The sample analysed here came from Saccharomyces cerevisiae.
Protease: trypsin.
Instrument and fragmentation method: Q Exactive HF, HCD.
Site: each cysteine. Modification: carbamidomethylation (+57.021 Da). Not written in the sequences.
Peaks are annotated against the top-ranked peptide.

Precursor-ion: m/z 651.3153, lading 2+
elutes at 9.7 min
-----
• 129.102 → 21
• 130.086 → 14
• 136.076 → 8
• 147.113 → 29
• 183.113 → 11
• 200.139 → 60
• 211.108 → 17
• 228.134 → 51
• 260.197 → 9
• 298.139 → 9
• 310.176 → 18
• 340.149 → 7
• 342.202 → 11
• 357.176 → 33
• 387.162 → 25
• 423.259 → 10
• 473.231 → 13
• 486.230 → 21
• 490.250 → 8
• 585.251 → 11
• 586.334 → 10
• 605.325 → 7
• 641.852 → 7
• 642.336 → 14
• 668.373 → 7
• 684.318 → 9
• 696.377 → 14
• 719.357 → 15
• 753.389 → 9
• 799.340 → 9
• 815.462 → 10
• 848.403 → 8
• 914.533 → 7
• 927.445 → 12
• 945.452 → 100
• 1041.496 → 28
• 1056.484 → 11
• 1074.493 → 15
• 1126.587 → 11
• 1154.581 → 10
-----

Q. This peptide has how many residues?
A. A total of 11 residues.

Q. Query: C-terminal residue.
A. Residue: lysine (K).

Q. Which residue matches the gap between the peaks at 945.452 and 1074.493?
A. The observed gap, 129.041, agrees with the residue mass of glutamate (E), 129.043.

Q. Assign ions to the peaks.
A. 147.113 = y1; 490.250 = y4; 719.357 = y6; 848.403 = y7; 945.452 = y8; 473.231 = y8^2; 1074.493 = y9; 228.134 = b2; 357.176 = b3; 684.318 = b6; 129.102 = y1-H2O; 130.086 = y1-NH3; 927.445 = y8-H2O; 1056.484 = y9-H2O; 211.108 = b2-NH3; 340.149 = b3-NH3; 200.139 = a2; 585.251 = internal PETQE

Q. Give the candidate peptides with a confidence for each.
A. NLEPETQEVDK
Estimated confidence: confident

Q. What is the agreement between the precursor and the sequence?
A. The calculated value is m/z 651.3146, and the resulting error is +1.1 ppm.

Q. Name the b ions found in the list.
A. b2, b3 and b6.